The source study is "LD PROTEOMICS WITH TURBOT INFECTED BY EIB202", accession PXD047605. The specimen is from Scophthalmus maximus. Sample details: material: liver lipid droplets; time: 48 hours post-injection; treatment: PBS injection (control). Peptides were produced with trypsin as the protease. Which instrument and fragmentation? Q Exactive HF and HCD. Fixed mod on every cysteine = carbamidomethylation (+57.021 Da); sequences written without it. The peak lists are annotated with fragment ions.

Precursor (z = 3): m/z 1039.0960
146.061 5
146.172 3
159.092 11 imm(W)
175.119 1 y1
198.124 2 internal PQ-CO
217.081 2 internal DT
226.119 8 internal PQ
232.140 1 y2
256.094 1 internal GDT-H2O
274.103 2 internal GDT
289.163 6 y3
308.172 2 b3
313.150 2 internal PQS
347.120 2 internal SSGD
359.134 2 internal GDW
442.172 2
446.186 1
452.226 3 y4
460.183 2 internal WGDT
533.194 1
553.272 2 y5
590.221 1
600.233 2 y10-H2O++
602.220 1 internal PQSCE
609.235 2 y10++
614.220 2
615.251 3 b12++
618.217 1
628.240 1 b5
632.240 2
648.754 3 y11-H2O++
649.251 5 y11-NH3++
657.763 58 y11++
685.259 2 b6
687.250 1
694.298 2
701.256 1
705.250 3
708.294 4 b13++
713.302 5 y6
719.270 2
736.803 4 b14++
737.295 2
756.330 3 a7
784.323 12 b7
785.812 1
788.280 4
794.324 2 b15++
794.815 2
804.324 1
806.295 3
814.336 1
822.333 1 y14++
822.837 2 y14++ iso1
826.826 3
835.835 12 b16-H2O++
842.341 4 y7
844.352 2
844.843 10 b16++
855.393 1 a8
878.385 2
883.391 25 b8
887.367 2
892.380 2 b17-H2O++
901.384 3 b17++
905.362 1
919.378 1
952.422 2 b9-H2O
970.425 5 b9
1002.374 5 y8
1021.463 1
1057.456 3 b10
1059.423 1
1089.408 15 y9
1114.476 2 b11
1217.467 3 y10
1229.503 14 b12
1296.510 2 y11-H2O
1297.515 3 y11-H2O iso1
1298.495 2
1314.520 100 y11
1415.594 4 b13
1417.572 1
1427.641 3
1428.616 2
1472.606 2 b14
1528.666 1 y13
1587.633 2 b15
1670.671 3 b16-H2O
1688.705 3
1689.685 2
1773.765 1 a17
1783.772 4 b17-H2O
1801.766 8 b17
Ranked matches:
- AVHCCGVVSSGDWGDTIPQSCECTYGGR, firm
PTMs: only the fixed ones | Error: -0.9 ppm | Backbone bonds with an ion: 24 of 27 | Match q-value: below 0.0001 | Protein match: Tetraspanin (LOC118287442, A0A2U9B330) | Location: 136-163 | Organism: Scophthalmus maximus | Observed mass: 3114.266 Da | Stretches of unproven order: A1-H3